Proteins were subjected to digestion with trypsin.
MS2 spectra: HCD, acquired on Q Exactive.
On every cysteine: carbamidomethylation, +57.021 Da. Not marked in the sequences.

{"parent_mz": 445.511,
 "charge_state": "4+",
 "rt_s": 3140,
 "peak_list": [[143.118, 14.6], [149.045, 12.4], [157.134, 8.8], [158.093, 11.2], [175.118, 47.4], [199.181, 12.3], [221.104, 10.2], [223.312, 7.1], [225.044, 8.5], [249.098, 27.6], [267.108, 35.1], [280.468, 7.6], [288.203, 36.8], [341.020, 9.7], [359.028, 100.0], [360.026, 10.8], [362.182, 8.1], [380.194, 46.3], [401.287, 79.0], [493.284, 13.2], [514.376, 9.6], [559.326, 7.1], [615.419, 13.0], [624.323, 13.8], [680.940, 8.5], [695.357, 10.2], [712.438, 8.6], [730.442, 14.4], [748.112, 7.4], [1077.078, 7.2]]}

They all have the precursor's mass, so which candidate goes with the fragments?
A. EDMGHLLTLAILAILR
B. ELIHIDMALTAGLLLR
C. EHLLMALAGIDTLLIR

Option: C; peptide: EHLLMALAGIDTLLIR. Matches among the b and y ions: 3 for A, 5 for B and 11 for C.

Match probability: 99%
Labelled peaks:
  158.093 y1-NH3
  175.118 y1
  249.098 b2-H2O
  267.108 b2
  288.203 y2
  362.182 b3-H2O
  380.194 b3
  401.287 y3
  493.284 b4
  514.376 y4
  615.419 y5
  624.323 b5
  695.357 b6
  712.438 y6-H2O
  730.442 y6